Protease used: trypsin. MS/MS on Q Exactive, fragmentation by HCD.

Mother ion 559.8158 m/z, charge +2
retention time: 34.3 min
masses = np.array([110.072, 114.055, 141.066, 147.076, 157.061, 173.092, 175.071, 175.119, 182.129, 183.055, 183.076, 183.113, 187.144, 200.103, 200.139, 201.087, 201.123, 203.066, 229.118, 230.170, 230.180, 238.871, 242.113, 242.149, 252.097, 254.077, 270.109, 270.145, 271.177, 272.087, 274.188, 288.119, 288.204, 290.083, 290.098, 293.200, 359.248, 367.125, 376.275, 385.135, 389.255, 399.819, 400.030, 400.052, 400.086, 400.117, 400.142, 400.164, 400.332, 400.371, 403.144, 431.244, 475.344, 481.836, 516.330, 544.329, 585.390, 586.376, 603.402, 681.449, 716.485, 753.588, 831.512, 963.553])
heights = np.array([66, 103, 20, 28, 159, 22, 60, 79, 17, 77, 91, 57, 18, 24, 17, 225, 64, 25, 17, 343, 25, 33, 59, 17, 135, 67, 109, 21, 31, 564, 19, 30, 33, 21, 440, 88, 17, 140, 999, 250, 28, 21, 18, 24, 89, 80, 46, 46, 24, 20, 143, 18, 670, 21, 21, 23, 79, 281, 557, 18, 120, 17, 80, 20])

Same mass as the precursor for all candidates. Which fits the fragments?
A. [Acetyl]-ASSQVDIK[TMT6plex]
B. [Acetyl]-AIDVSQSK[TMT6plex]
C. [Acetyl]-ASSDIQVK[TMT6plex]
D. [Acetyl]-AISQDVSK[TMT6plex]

The answer is C.

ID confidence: 99%
Annotated peaks: y1 = 376.275 | y2 = 475.344 | SSD-H2O internal = 272.087 | y3 = 603.402 | SSD internal = 290.098 | cleaved tag = 230.170 | y3-NH3 = 586.376 | b4-H2O = 385.135 | b2 = 201.087 | SS-H2O internal = 157.061 | b4 = 403.144 | y4 = 716.485 | b3-H2O = 270.109 | b1 = 114.055 | b2-H2O = 183.076 | y5 = 831.512 | y3-H2O = 585.390 | DI-CO internal = 201.123 | SS internal = 175.071 | b3 = 288.119 | SS-CO internal = 147.076 | SD internal = 203.066 | a2 = 173.092 | y1-NH3 = 359.248 | IQ internal = 242.149 | DI internal = 229.118